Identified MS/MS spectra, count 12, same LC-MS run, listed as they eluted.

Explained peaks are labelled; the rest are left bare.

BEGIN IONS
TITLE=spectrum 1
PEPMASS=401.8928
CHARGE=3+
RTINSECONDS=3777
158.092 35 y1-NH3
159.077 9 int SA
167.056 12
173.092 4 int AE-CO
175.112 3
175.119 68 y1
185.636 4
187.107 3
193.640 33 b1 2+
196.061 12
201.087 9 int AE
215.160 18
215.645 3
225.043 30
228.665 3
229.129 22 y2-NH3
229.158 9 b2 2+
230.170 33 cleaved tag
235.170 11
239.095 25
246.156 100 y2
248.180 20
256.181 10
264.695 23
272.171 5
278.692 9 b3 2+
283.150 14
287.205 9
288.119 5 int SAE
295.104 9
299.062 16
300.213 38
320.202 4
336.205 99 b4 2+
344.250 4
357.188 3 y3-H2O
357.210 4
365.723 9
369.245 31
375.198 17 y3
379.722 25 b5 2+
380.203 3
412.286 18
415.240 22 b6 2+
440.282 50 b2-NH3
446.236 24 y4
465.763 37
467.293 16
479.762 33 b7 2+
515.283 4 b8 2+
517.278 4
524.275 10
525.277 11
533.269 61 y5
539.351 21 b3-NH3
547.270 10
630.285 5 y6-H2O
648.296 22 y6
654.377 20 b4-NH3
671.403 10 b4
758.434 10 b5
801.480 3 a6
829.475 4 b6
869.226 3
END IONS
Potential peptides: {"(+229.16)-RAVDSAEAR": "very strong, 99%"}
Modified residues: a TMT 6/10/11-plex tag on the N-terminus
Precursor mass error: -0.4 ppm
Taxon: Homo sapiens

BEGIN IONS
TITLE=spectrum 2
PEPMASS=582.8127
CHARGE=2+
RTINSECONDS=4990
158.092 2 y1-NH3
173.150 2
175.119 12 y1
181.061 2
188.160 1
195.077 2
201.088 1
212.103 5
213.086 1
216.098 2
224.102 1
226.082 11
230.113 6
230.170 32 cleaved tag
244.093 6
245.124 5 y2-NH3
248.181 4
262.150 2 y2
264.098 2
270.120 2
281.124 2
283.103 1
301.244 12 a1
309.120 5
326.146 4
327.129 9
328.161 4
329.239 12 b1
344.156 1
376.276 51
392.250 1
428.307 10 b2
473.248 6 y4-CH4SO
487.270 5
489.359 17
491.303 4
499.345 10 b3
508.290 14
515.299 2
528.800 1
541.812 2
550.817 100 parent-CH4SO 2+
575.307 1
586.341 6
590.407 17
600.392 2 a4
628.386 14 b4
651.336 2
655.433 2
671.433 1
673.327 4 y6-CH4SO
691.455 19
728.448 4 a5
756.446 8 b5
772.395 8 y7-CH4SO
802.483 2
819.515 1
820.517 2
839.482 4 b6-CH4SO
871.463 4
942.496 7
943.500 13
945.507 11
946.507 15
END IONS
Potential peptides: {"(+229.16)-VVAEQM(+15.99)SR": "strong, 90%"}
Modified residues: a TMT 6/10/11-plex tag on the N-terminus and oxidation on M6
Precursor mass error: -5.4 ppm
Taxon: Homo sapiens

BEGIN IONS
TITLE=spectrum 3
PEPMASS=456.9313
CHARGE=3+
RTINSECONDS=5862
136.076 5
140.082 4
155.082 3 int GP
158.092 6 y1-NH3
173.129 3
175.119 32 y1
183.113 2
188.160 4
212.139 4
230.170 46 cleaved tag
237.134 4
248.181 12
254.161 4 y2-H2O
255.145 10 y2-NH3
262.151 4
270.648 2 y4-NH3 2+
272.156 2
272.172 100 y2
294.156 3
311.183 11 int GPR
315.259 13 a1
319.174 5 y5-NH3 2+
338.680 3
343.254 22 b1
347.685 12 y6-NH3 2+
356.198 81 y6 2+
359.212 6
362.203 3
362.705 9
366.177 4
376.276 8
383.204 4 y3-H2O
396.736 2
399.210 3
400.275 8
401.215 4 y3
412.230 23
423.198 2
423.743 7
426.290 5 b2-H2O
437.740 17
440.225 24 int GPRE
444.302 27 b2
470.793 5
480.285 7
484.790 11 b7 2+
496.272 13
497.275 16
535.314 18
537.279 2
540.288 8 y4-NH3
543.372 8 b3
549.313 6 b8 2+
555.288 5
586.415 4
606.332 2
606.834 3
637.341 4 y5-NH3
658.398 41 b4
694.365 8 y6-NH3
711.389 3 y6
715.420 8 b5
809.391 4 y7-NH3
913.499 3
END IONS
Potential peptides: {"(+229.16)-ITVDGPREPR": "very strong, 99%"}
Modified residues: a TMT 6/10/11-plex tag on the N-terminus
Precursor mass error: -0.2 ppm
Taxon: Homo sapiens

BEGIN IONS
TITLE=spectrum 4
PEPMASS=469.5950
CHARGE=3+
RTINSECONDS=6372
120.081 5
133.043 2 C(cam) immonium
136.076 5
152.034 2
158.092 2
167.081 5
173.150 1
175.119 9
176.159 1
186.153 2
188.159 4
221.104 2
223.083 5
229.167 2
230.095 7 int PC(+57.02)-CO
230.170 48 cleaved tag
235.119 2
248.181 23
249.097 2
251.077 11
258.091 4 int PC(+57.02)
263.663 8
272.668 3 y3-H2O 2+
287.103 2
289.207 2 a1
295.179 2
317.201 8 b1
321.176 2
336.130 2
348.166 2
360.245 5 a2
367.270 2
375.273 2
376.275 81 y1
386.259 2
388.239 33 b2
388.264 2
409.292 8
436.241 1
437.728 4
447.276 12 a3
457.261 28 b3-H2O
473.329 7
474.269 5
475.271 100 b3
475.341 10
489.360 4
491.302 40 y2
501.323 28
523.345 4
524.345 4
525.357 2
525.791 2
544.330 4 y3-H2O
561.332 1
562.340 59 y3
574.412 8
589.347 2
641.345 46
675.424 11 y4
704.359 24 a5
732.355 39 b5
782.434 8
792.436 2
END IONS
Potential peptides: {"(+229.16)-SASPC(+57.02)IADK(+229.16)": "very strong, 99%"}
Modified residues: a TMT 6/10/11-plex tag on the N-terminus, carbamidomethylation on C5 and a TMT 6/10/11-plex tag on K9
Precursor mass error: -0.7 ppm
Taxon: Homo sapiens

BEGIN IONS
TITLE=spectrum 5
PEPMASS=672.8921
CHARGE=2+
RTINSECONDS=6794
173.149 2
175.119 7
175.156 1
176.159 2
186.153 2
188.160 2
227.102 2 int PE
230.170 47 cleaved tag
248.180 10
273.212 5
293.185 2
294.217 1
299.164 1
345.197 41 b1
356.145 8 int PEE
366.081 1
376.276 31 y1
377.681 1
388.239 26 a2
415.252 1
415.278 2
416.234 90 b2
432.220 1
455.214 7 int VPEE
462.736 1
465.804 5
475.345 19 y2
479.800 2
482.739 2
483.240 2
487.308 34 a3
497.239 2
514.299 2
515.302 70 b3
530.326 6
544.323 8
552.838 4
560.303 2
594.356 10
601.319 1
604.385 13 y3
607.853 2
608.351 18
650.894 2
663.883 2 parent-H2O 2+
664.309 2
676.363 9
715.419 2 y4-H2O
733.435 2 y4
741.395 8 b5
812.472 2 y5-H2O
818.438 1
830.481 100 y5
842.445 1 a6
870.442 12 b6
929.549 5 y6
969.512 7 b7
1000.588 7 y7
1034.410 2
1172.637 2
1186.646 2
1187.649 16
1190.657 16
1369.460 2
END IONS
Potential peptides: {"(+229.16)-DAVPEEVK(+229.16)": "very strong, 99%"}
Modified residues: a TMT 6/10/11-plex tag on the N-terminus and a TMT 6/10/11-plex tag on K8
Precursor mass error: -0.4 ppm
Taxon: Homo sapiens

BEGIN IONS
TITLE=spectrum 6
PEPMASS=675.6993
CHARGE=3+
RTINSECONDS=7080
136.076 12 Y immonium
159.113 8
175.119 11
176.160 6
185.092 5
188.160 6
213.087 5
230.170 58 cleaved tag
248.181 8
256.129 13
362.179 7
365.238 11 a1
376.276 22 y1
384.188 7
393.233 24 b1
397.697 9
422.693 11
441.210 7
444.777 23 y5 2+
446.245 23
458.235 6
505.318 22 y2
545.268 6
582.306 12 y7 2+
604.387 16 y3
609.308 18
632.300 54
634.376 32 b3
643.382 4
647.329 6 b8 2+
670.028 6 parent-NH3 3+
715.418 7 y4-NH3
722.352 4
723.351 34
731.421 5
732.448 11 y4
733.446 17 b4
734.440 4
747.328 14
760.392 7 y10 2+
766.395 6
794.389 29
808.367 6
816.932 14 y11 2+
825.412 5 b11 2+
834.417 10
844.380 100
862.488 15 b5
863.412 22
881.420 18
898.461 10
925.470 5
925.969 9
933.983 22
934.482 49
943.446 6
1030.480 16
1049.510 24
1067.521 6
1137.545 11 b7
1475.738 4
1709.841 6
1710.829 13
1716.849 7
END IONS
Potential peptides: {"(+229.16)-YLQVEC(+57.02)DRQVEK(+229.16)": "very strong, 99%"}
Modified residues: a TMT 6/10/11-plex tag on the N-terminus, carbamidomethylation on C6 and a TMT 6/10/11-plex tag on K12
Precursor mass error: -0.3 ppm
Taxon: Homo sapiens

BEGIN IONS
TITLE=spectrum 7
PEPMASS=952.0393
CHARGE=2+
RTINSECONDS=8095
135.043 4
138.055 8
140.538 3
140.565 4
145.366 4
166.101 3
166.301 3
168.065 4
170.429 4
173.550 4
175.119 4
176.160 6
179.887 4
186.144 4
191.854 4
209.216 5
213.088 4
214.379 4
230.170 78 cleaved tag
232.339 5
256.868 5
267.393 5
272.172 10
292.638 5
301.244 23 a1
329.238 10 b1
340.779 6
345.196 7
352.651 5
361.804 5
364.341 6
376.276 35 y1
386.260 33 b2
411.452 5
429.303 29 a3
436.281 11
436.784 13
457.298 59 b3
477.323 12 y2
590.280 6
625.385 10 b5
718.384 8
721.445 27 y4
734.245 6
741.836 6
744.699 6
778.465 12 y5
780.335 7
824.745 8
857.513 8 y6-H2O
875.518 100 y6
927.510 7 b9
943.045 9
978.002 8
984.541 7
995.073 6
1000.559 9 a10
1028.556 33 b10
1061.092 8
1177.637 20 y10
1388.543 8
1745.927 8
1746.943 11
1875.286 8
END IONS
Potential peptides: {"(+229.16)-VGAPATGSGTPGPFTK(+229.16)": "very strong, 99%"}
Modified residues: a TMT 6/10/11-plex tag on the N-terminus and a TMT 6/10/11-plex tag on K16
Precursor mass error: +1.3 ppm
Taxon: Homo sapiens

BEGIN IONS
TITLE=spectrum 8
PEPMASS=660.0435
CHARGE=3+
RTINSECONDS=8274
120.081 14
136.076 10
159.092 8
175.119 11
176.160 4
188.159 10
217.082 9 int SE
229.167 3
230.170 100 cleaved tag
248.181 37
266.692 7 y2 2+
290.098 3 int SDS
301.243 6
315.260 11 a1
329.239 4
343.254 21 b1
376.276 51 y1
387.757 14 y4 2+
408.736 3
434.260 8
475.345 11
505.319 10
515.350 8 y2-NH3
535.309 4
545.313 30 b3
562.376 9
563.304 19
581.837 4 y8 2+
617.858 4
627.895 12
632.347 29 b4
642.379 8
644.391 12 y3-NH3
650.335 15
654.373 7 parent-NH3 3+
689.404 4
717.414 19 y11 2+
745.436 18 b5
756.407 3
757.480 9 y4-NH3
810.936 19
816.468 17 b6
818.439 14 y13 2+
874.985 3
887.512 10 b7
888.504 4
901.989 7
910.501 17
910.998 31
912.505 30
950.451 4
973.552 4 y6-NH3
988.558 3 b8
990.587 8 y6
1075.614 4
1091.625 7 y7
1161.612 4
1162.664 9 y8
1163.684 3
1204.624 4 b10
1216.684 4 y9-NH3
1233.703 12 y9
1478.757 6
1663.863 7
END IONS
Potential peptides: {"(+229.16)-LSDSIAATSELERK(+229.16)": "very strong, 99%"}
Modified residues: a TMT 6/10/11-plex tag on the N-terminus and a TMT 6/10/11-plex tag on K14
Precursor mass error: -3.1 ppm
Taxon: Homo sapiens

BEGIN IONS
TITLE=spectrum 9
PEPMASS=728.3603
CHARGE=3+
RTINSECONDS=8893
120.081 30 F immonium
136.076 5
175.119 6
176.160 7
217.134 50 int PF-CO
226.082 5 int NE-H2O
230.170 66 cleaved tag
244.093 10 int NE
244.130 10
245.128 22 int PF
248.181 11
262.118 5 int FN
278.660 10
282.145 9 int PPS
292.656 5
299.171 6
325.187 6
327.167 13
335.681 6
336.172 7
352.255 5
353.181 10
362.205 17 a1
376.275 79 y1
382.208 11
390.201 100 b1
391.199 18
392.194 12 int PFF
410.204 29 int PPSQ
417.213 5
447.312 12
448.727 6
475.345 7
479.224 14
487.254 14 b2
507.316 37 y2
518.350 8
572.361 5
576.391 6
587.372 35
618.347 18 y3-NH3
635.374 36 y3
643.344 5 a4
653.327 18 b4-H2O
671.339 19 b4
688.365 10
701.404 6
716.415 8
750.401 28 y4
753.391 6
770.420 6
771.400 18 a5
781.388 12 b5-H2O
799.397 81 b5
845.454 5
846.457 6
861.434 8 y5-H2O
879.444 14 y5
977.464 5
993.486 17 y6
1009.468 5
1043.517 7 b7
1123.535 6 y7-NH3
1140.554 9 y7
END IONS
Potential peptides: {"(+229.16)-C(+57.02)PPSQPFFNEDQMK(+229.16)": "very strong, 99%"}
Modified residues: a TMT 6/10/11-plex tag on the N-terminus, carbamidomethylation on C1 and a TMT 6/10/11-plex tag on K14
Precursor mass error: -0.1 ppm
Taxon: Homo sapiens

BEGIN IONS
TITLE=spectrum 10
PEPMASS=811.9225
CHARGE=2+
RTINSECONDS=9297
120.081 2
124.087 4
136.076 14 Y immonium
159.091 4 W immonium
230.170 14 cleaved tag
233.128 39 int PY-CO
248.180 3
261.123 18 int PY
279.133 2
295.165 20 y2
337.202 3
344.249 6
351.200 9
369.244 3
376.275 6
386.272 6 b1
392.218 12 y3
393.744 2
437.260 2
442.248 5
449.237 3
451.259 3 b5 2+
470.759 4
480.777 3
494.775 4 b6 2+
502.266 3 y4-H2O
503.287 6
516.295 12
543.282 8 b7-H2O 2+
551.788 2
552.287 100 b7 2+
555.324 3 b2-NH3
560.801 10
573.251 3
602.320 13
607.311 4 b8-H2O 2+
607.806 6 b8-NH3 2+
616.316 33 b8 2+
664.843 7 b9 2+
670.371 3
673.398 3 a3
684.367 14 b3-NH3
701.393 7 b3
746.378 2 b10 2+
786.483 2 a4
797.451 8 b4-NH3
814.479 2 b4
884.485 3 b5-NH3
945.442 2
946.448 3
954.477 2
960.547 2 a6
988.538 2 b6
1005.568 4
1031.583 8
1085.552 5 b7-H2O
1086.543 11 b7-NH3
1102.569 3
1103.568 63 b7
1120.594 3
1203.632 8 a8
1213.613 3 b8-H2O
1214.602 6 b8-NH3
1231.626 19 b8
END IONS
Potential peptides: {"(+229.16)-RWELSSDQPYL": "very strong, 99%"}
Modified residues: a TMT 6/10/11-plex tag on the N-terminus
Precursor mass error: +0.1 ppm
Taxon: Homo sapiens

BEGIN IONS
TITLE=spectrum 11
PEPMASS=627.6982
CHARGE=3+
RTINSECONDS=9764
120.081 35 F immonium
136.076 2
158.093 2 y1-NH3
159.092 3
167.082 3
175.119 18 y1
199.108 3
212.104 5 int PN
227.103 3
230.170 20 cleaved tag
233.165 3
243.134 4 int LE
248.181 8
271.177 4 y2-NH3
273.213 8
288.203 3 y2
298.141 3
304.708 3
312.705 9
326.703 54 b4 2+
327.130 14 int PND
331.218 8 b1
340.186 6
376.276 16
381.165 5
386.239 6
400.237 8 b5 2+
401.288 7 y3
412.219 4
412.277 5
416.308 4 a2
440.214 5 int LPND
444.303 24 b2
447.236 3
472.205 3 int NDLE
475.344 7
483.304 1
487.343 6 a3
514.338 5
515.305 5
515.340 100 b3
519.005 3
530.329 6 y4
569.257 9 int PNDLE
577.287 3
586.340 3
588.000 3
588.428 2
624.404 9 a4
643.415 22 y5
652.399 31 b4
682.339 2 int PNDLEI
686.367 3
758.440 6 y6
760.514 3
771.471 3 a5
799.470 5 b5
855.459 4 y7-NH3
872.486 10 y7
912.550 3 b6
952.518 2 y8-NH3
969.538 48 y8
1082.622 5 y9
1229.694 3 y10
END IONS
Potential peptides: {"(+229.16)-TIAHFLPNDLEILR": "very strong, 99%"}
Modified residues: a TMT 6/10/11-plex tag on the N-terminus
Precursor mass error: +0.3 ppm
Taxon: Homo sapiens

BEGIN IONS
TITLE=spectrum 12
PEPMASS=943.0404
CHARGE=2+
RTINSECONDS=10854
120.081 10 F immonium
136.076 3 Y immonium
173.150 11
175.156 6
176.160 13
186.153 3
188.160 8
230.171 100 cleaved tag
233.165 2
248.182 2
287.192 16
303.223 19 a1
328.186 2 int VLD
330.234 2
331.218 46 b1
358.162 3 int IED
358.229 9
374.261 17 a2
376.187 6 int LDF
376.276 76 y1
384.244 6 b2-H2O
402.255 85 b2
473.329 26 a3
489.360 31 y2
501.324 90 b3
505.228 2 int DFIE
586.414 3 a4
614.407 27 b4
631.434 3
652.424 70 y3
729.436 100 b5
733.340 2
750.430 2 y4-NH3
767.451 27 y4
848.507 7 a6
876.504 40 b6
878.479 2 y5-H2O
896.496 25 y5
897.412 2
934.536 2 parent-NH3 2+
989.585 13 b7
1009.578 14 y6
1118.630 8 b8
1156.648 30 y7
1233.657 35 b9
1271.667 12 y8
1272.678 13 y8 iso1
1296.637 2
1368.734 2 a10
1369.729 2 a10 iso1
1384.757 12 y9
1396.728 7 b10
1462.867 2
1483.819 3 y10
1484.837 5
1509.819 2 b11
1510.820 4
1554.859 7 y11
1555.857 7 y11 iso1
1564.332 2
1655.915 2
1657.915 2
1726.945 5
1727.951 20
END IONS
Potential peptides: {"(+229.16)-TAVLDFIEDYLK(+229.16)": "very strong, 99%"}
Modified residues: a TMT 6/10/11-plex tag on the N-terminus and a TMT 6/10/11-plex tag on K12
Precursor mass error: +0.7 ppm
Taxon: Homo sapiens

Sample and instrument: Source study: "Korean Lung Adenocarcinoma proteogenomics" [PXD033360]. Species sampled: Homo sapiens. Experimental condition: material: lung tissue; clinical group: never-smoker lung adenocarcinoma without EGFR or ALK alteration; extract: tryptic peptides, high-pH reversed-phase fraction, global proteome; fraction: 14. Proteins were proteolysed with trypsin. Mass spectrometer: Q Exactive. Fragmentation method: HCD.